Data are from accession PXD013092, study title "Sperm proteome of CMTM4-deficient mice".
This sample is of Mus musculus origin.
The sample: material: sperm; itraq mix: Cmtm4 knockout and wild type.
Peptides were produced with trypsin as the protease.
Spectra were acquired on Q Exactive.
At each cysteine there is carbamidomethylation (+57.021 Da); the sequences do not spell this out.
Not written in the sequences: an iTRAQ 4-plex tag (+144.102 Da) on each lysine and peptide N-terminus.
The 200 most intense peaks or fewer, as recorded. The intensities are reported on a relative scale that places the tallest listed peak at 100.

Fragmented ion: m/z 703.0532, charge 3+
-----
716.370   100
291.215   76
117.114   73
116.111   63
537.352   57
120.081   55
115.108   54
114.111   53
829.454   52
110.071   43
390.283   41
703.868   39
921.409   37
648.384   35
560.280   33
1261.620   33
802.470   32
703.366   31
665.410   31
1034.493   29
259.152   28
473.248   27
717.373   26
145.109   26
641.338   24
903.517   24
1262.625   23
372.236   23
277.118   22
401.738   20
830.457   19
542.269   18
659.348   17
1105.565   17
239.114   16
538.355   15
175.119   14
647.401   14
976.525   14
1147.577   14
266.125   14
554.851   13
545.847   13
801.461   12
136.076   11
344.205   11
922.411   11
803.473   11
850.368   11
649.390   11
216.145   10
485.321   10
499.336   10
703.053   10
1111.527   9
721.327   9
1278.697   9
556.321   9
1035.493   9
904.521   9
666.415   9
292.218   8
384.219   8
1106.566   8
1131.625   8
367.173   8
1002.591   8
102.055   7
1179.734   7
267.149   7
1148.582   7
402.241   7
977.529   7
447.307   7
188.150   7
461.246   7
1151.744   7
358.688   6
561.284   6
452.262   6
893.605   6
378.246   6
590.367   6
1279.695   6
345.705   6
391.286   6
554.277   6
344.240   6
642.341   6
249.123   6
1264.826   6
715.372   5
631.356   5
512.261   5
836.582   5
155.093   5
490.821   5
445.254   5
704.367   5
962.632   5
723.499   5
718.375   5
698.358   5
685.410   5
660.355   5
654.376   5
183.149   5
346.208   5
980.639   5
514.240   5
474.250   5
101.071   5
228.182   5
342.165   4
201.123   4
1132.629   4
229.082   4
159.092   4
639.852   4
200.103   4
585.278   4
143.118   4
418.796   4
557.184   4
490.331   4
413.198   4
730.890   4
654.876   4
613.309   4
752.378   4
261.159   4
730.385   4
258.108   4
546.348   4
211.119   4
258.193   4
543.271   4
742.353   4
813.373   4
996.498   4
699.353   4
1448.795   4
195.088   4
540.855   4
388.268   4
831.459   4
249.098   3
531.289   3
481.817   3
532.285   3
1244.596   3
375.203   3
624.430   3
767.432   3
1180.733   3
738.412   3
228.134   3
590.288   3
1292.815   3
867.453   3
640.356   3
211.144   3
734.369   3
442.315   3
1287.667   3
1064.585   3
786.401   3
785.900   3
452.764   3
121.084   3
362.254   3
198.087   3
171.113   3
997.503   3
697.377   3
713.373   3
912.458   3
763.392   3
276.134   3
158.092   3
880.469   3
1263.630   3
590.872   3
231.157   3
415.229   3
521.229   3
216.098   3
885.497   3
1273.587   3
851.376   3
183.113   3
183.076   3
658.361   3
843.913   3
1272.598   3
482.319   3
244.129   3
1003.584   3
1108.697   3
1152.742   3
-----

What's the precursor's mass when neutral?
The neutral mass is 2106.138 Da, from (m/z − 1.00728) × 3.

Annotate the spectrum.
291.215 is y1; 390.283 is y2; 537.352 is y3; 665.410 is y4; 802.470 is y5; 401.738 is y5^2; 903.517 is y6; 452.262 is y6^2; 1002.591 is y7; 1131.625 is y8; 1278.697 is y9; 639.852 is y9^2; 1448.795 is y11; 216.145 is b1; 344.205 is b2; 473.248 is b3; 560.280 is b4; 659.348 is b5; 716.370 is b6; 829.454 is b7; 976.525 is b8; 1105.565 is b9; 785.900 is b13^2; 647.401 is y4-18; 648.384 is y4-17; 542.269 is b4-18; 641.338 is b5-18; 698.358 is b6-18; 1287.667 is b11-18; 188.150 is a1; 445.254 is a3; 532.285 is a4; 631.356 is a5; 801.461 is a7; 697.377 is parent-17^3; 703.053 is parent^3; 143.118 is internal GI-28; 171.113 is internal GI; 183.113 is internal VT-18; 201.123 is internal VT; 211.119 is internal TH-28; 239.114 is internal TH; 244.129 is internal SVG; 249.123 is internal FE-28; 258.108 is internal QE; 261.159 is internal IF; 266.125 is internal HQ; 276.134 is internal QF; 277.118 is internal FE; 367.173 is internal THQ; 375.203 is internal QFV; 512.261 is internal HQFV; 514.240 is internal THQF; 101.071 is Imm-Q; 102.055 is Imm-E; 110.071 is Imm-H; 120.081 is Imm-F; 145.109 is tag ion; 114.111 is tag reporter; 115.108 is tag reporter; 116.111 is tag reporter; 117.114 is tag reporter; 121.084 is Imm-F M+1; 292.218 is y1 M+1; 391.286 is y2 M+1; 402.241 is y5^2 M+1; 452.764 is y6^2 M+1; 474.250 is b3 M+1; 538.355 is y3 M+1; 543.271 is b4-18 M+1; 561.284 is b4 M+1; 640.356 is y9^2 M+1; 642.341 is b5-18 M+1; 649.390 is y4-17 M+1; 660.355 is b5 M+1; 666.415 is y4 M+1; 717.373 is b6 M+1; 718.375 is b6 M+2; 786.401 is b13^2 M+1; 803.473 is y5 M+1; 830.457 is b7 M+1; 831.459 is b7 M+2; 904.521 is y6 M+1; 977.529 is b8 M+1; 1106.566 is b9 M+1; 1132.629 is y8 M+1; 1279.695 is y9 M+1

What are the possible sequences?
AQESVGIFEVTHQFVK (prob. 0.99)

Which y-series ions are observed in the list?
y1, y2, y3, y4, y5, y6, y7, y8, y9 and y11.

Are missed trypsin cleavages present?
Zero missed sites.

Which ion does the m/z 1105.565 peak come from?
m/z 1105.565 = b9; the first 9 residues (AQESVGIFE), charge 1+.

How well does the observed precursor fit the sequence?
+1.2 ppm, based on a calculated m/z of 703.0524.